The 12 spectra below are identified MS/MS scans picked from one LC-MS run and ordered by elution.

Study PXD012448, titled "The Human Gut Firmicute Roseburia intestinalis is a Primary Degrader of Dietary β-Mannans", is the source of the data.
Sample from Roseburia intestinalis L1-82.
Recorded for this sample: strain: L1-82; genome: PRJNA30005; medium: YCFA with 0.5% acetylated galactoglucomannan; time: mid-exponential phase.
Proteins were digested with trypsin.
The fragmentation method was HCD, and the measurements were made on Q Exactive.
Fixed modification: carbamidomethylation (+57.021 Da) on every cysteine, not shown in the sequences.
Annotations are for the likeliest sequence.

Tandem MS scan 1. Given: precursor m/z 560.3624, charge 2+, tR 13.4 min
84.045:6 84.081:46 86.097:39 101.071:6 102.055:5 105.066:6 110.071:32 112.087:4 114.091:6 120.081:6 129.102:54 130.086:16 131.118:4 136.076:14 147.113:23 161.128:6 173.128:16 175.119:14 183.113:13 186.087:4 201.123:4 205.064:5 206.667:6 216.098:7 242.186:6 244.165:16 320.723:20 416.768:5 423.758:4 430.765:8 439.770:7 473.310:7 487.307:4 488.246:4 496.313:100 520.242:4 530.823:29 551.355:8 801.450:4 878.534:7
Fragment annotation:
147.113	y1 +K
878.534	y7
439.770	y7 2+
242.186	b2 +IK
430.765	b7 2+
487.307	b8 2+ +L
129.102	y1-H2O
130.086	y1-NH3
551.355	p-H2O 2+
84.045	imm. Q-NH3
84.081	imm. K-NH3
86.097	imm. L/I
101.071	imm. Q
136.076	imm. Y
Hits:
* IKIQTIYLK: 0.85

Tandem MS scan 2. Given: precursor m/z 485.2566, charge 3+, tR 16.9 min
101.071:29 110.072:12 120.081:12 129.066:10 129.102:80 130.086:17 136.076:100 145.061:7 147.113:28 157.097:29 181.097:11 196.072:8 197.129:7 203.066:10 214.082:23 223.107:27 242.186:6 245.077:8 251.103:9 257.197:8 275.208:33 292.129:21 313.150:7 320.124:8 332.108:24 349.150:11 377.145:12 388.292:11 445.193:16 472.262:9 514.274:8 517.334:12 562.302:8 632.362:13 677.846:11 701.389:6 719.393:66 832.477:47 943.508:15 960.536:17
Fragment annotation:
147.113	y1 +K
275.208	y2 +K
388.292	y3 +I
517.334	y4 +E
632.362	y5 +D
719.393	y6 +S
832.477	y7 +I
960.536	y8 +Q
562.302	y9 2+ +Y
677.846	y12 2+ +GSS
157.097	b2 +VG
130.086	y1-NH3
257.197	y2-H2O
701.389	y6-H2O
943.508	y8-NH3
472.262	y8-NH3 2+
313.150	b4-H2O
129.102	a2
145.061	internal GS
203.066	internal SD
223.107	internal SY-CO
242.186	internal IK
245.077	internal DE
251.103	internal SY
292.129	internal YQ
332.108	internal SDE
445.193	internal ISDE
101.071	imm. Q
136.076	imm. Y
Hits:
* VGSSYQISDEIKK: 0.99

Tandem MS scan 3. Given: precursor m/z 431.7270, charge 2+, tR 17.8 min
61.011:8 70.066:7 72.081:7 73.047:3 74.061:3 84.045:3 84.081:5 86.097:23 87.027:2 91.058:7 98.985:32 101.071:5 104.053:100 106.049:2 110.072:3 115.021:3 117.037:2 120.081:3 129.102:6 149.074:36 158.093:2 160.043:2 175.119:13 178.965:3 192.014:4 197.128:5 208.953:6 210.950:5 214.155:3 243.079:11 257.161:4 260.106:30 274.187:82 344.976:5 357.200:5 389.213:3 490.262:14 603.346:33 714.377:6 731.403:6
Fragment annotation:
175.119	y1 +R
274.187	y2 +V
389.213	y3 +D
490.262	y4 +T
603.346	y5 +I
731.403	y6 +Q
260.106	b2 +MQ
158.093	y1-NH3
257.161	y2-NH3
714.377	y6-NH3
357.200	y6-H2O 2+
243.079	b2-NH3
72.081	imm. V
74.061	imm. T
84.045	imm. Q-NH3
86.097	imm. L/I
101.071	imm. Q
104.053	imm. M
Hits:
* MQITDVR: 0.99

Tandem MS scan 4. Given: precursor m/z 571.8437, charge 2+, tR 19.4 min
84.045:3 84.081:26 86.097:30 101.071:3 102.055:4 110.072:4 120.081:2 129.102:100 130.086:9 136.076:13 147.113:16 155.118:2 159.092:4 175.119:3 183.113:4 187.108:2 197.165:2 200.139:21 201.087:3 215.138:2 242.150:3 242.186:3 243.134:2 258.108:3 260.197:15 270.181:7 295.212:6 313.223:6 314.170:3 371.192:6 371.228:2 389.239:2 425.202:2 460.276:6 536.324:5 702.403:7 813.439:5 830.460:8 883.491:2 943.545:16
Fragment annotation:
147.113	y1 +K
260.197	y2 +L
389.239	y3 +E
460.276	y4 +A
702.403	y6 +EI
830.460	y7 +Q
943.545	y8 +L
536.324	y9 2+ +K
200.139	b2 +AK
313.223	b3 +L
883.491	b8
129.102	y1-H2O
130.086	y1-NH3
242.186	y2-H2O
371.228	y3-H2O
813.439	y7-NH3
183.113	b2-NH3
295.212	b3-H2O
201.087	internal AE
215.138	internal EI-CO
242.150	internal LQ
243.134	internal EI
258.108	internal QE
314.170	internal EIA
371.192	internal LQE
84.045	imm. E-H2O
84.081	imm. K-NH3
86.097	imm. L/I
101.071	imm. Q
102.055	imm. E
Hits:
* AKLQEIAELK: 0.99

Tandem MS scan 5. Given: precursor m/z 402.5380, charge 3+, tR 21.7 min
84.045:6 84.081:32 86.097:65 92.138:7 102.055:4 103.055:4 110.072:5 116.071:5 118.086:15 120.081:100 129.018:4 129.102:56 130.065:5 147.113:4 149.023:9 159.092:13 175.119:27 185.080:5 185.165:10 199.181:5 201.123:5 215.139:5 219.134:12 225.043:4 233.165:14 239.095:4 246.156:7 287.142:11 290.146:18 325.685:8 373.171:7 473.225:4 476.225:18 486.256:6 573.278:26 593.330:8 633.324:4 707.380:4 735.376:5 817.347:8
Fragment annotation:
175.119	y1 +R
290.146	y2 +D
476.225	y3 +W
573.278	y4 +P
287.142	y4 2+
817.347	y6 +ED
473.225	y7 2+ +K
633.324	b5
233.165	a2
373.171	internal KED
486.256	internal LKED
84.045	imm. E-H2O
84.081	imm. K-NH3
86.097	imm. L/I
102.055	imm. E
120.081	imm. F
159.092	imm. W
Hits:
* FLKEDPWDR: 0.99

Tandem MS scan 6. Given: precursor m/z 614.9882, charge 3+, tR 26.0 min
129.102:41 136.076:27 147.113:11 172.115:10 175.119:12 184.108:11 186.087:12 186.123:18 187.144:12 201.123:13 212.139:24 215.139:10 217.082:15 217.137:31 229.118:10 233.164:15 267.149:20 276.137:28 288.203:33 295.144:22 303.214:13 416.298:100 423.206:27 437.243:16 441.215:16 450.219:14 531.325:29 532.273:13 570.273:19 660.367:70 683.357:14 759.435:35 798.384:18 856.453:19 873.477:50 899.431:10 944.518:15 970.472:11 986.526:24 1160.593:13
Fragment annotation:
147.113	y1 +K
303.214	y2 +R
416.298	y3 +I
531.325	y4 +D
660.367	y5 +E
759.435	y6 +V
873.477	y7 +N
437.243	y7 2+
944.518	y8 +A
1160.593	y10 +DT
276.137	b2 +M[+15.9949]K
423.206	b3 +F
570.273	b4 +F
683.357	b5 +I
798.384	b6 +D
899.431	b7 +T
450.219	b7 2+
970.472	b8 +A
129.102	y1-H2O
856.453	y7-NH3
212.139	b2-CH4SO
441.215	b7-H2O 2+
186.087	internal AN
201.123	internal ID-CO
217.082	internal DT
229.118	internal ID
267.149	internal FF-CO
295.144	internal FF
Hits:
* M[+15.9949]KFFIDTANVEDIRK: 0.99

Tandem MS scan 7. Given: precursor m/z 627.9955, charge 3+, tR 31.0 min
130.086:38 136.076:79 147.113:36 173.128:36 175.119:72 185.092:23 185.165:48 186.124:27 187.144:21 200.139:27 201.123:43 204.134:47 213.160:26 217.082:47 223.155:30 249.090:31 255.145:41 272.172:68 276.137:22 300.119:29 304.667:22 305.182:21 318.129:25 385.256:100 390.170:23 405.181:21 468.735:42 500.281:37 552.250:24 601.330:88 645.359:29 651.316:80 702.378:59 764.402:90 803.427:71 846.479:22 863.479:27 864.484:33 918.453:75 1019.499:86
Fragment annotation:
175.119	y1 +R
272.172	y2 +P
385.256	y3 +L
500.281	y4 +D
601.330	y5 +T
702.378	y6 +T
803.427	y7 +T
918.453	y8 +D
1019.499	y9 +T
276.137	b2 +M[+15.9949]K
405.181	b3 +E
552.250	b4 +F
651.316	b5 +V
764.402	b6 +I
255.145	y2-NH3
173.128	internal VT-CO
185.165	internal VI-CO
201.123	internal VT
213.160	internal VI
217.082	internal TD
300.119	internal TDT-H2O
318.129	internal TDT
Hits:
* M[+15.9949]KEFVIVTDTTTDLPR: 0.99

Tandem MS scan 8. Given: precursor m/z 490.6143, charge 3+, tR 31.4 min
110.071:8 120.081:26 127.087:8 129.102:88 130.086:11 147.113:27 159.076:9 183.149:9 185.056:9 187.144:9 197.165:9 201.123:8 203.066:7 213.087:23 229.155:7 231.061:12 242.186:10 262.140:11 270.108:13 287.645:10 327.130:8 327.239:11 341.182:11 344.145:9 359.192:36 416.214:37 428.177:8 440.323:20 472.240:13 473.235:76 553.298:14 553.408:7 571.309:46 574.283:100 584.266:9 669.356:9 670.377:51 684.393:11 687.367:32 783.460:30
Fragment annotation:
147.113	y1 +K
262.140	y2 +D
359.192	y3 +P
416.214	y4 +G
473.235	y5 +G
574.283	y6 +T
287.645	y6 2+
687.367	y7 +L
231.061	b2 +DD
344.145	b3 +I
472.240	b4 +K
571.309	b5 +V
670.377	b6 +V
783.460	b7 +I
129.102	y1-H2O
130.086	y1-NH3
341.182	y3-H2O
669.356	y7-H2O
553.298	b5-H2O
203.066	a2
159.076	internal TG
213.087	internal PD
242.186	internal IK
270.108	internal GPD
327.130	internal GGPD
327.239	internal KVV
440.323	internal IKVV
Hits:
* DDIKVVILTGGPDK: 0.99

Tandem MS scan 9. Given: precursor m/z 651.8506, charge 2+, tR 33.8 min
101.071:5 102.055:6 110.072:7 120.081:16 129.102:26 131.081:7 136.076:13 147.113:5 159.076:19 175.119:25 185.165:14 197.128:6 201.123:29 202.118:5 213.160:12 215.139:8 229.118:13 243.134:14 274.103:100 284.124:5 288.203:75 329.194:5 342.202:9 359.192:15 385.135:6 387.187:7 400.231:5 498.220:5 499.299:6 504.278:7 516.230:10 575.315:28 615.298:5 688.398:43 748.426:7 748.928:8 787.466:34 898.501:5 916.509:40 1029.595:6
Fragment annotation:
175.119	y1 +R
288.203	y2 +I
504.278	y4 +TD
575.315	y5 +A
688.398	y6 +I
787.466	y7 +V
916.509	y8 +E
1029.595	y9 +I
159.076	b2 +TG
274.103	b3 +D
387.187	b4 +I
516.230	b5 +E
615.298	b6 +V
898.501	y8-H2O
498.220	b5-H2O
131.081	a2
359.192	a4
185.165	internal VI-CO
201.123	internal DI-CO
213.160	internal VI
215.139	internal IE-CO
229.118	internal DI
243.134	internal IE
342.202	internal IEV
102.055	imm. E
Hits:
* TGDIEVIATDIR: 0.99

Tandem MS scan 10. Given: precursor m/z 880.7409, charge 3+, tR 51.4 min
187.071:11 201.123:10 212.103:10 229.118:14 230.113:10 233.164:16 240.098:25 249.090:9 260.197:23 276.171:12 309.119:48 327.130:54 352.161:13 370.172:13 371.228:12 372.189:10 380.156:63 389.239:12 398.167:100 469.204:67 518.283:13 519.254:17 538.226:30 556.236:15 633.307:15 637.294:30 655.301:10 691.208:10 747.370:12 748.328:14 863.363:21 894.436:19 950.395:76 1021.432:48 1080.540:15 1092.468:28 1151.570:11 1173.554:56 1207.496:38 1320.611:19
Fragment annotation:
260.197	y2 +IK
389.239	y3 +E
518.283	y4 +E
633.307	y5 +D
748.328	y6 +D
863.363	y7 +D
950.395	y8 +S
1021.432	y9 +A
1092.468	y10 +A
1207.496	y11 +D
240.098	b2 +[-17.0265]-QQ
327.130	b3 +S
398.167	b4 +A
469.204	b5 +A
556.236	b6 +S
655.301	b7 +V
1173.554	b11
1320.611	b12 +F
371.228	y3-H2O
309.119	b3-H2O
380.156	b4-H2O
538.226	b6-H2O
637.294	b7-H2O
212.103	a2
370.172	a4
187.071	internal DA
201.123	internal LD-CO
229.118	internal LD
230.113	internal SAA
276.171	internal FK
372.189	internal KQD
519.254	internal FKQD
Hits:
* [-17.0265]-QQSAASVFKQDFLDAASDDDEEIK: 0.99

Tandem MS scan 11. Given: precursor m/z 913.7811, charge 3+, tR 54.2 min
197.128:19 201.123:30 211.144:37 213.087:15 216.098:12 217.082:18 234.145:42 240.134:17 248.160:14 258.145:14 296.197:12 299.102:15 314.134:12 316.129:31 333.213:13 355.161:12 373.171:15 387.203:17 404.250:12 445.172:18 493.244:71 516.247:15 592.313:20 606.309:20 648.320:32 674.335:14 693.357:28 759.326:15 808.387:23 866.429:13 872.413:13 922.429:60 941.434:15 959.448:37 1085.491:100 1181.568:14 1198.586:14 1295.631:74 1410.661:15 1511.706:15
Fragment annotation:
234.145	y2 +SK
333.213	y3 +V
493.244	y4 +C
592.313	y5 +V
693.357	y6 +T
808.387	y7 +D
922.429	y8 +N
1085.491	y9 +Y
1198.586	y10 +I
1295.631	y11 +P
648.320	y11 2+
1410.661	y12 +D
1511.706	y13 +T
201.123	b2 +SI
387.203	b3 +W
516.247	b4 +E
959.448	b8
941.434	b8-H2O
211.144	internal PI
213.087	internal DP
216.098	internal TN
217.082	internal TD
240.134	internal GVT-H2O
258.145	internal GVT
314.134	internal TDP
316.129	internal WE
373.171	internal GVTD
445.172	internal WEE
Hits:
* SIWEETNVIGVTDPIYNDTVCVSK: 0.99

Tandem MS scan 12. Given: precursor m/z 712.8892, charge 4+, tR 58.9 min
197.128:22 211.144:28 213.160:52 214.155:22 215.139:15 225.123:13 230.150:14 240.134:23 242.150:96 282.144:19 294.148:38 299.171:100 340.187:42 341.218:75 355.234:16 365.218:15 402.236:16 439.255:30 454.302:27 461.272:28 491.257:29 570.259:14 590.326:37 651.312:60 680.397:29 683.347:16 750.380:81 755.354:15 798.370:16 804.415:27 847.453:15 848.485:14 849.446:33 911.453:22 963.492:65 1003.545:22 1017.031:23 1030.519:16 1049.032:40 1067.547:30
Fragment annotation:
294.148	y2 +M[+15.9949]K
570.259	y4 +FE
683.347	y5 +L
798.370	y6 +D
911.453	y7 +I
1067.547	y9 +GV
1049.032	y18 2+
299.171	b3 +NAI
230.150	y2-CH4SO
847.453	y7-CH4SO
1003.545	y9-CH4SO
1017.031	y18-CH4SO 2+
282.144	b3-NH3
341.218	internal VLQ
355.234	internal LQL
454.302	internal IVLQ
Hits:
* NAIVLQLPIGKEDDFKGVIDLFEM[+15.9949]K: 0.90